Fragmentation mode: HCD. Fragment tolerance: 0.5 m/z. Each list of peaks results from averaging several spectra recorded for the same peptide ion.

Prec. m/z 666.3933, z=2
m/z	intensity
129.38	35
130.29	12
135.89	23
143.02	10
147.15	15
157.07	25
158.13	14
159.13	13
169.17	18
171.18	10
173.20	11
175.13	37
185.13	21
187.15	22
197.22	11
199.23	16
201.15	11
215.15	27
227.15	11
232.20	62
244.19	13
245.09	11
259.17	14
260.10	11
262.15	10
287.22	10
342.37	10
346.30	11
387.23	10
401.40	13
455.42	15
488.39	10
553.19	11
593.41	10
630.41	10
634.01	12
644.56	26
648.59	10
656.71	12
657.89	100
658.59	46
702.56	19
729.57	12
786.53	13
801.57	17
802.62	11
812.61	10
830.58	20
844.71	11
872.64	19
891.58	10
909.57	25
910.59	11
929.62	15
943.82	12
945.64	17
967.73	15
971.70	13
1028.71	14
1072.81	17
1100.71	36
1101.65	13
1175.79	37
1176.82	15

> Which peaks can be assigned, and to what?
129.38 (a1), 175.13 (y1), 215.15 (y2-NH3), 232.20 (y2), 287.22 (b2-NH3), 630.41 (y6), 702.56 (b6), 729.57 (y7), 801.57 (b7), 802.62 (b7 iso1), 830.58 (y8), 872.64 (b8), 929.62 (y9), 971.70 (b9), 1028.71 (y10), 1100.71 (b10), 1101.65 (b10 iso1), 1175.79 (y11), 1176.82 (y11 iso1)

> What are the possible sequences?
{"RFVVTVVAVEGR": "confident, 99%"}

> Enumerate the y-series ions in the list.
y1, y2, y6, y7, y8, y9, y10 and y11.

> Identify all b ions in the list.
b6, b7, b8, b9 and b10.

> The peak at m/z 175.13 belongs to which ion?
m/z: 175.13 | Ion: y1 | Description: the last residue (R), charge 1+